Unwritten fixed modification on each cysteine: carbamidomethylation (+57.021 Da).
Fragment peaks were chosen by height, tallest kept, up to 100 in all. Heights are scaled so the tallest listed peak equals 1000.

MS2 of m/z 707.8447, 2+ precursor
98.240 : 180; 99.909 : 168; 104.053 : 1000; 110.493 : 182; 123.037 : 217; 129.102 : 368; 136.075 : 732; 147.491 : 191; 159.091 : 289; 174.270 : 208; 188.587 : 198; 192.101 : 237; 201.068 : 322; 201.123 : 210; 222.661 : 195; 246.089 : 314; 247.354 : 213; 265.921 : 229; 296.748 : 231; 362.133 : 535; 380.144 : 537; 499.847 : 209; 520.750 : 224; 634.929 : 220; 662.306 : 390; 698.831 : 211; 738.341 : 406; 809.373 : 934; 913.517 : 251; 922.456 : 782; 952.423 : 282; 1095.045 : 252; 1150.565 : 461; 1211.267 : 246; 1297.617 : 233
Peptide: YTDILFTEQER 99%
Modifications: none
Molecular formula: C63H95N15O22
Calculated mass: 1413.6776 Da
Precursor mass error: -2.0 ppm
Matched intensity: 39%
Bonds covered: 5 of 10
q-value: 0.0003
Protein: 116 kDa U5 small nuclear ribonucleoprotein component (EFTUD2, A0A671W2B2)
Taxon: Sparus aurata
Annotated peaks: 809.373 y6+; 922.456 y7+; 136.075 imm Y; 380.144 b3+; 362.133 b3-H2O+; 1150.565 y9+; 662.306 y5+; 698.831 precursor-H2O++

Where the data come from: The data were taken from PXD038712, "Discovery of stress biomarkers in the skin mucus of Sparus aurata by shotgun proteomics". Taxon: Sparus aurata. The sample: material: skin mucus; treatment: hypoxia. Cleavage enzyme: trypsin. Measurements were performed with Q Exactive as the instrument.